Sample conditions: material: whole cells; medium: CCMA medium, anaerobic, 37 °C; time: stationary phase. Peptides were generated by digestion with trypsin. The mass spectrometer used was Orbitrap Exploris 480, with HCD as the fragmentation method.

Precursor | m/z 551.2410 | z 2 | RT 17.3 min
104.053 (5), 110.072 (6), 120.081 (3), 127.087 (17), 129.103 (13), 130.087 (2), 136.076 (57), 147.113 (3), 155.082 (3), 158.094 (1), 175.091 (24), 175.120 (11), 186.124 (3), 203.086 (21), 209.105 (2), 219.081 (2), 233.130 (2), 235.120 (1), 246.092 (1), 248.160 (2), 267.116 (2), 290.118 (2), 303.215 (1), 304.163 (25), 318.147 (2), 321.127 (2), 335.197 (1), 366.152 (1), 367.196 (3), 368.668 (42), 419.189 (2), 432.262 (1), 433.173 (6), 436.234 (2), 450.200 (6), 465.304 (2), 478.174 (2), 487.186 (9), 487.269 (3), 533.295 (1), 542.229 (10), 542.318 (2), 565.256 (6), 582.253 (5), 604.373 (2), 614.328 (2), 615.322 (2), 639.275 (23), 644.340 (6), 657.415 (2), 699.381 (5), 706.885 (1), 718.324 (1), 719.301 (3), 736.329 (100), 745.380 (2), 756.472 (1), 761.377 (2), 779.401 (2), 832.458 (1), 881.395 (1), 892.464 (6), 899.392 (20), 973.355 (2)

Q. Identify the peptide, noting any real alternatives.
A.
  AMYPGYDER	confident

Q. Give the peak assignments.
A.
175.120: y_1
304.163: y_2
419.189: y_3
582.253: y_4
639.275: y_5
736.329: y_6
368.668: y_6^2
899.392: y_7
450.200: y_7^2
203.086: b_2
366.152: b_3
158.094: y_1-NH3
718.324: y_6-H2O
719.301: y_6-NH3
175.091: a_2
542.229: precursor-H2O^2
127.087: PG-CO internal
155.082: PG internal
318.147: YPG internal
433.173: PGYD internal
104.053: imm M
136.076: imm Y

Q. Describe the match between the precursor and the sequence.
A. From the calculated m/z, 551.2371, an error of +7.0 ppm follows.

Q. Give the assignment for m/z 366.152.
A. m/z 366.152, ion b_3, the first 3 residues (AMY), charge 1+.

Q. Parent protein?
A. Glycosyl transferase, group 2 family protein (DVU_0076, Q72FY7, Nitratidesulfovibrio vulgaris), residues 254 to 262.

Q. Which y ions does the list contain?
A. y1, y2, y3, y4, y5, y6 and y7.